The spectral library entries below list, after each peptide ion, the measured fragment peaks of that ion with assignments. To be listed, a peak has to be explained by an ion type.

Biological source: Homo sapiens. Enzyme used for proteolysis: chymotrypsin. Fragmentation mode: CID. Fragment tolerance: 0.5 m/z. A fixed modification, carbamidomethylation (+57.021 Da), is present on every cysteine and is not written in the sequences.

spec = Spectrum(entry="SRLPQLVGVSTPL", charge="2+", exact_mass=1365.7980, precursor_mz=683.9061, masses=np.array([229.16,330.24,357.31,399.21,417.18,560.95,569.90,573.29,574.31,582.39,609.53,618.43,672.33,675.05,695.41,785.50,794.46,795.45,851.49,950.58,951.60,1010.54,1037.60,1038.59,1120.65,1123.66,1138.64,1139.63]), heights=np.array([47,6,4,3,8,25,11,40,6,7,12,10,15,30,10,7,87,22,9,59,18,6,16,4,5,4,100,36]), label=["y2","y3","b3","y4-H2O","y4","b11-H2O^2","b11^2","y6","y6 M+1","b5","b12-H2O^2","b12^2","y7","precursor-H2O^2","b6","y8","b7","b7 M+1","b8","b9","b9 M+1","y10","b10","b10 M+1","b11-H2O","y11","b11","b11 M+1"])
Estimated probability: 0.99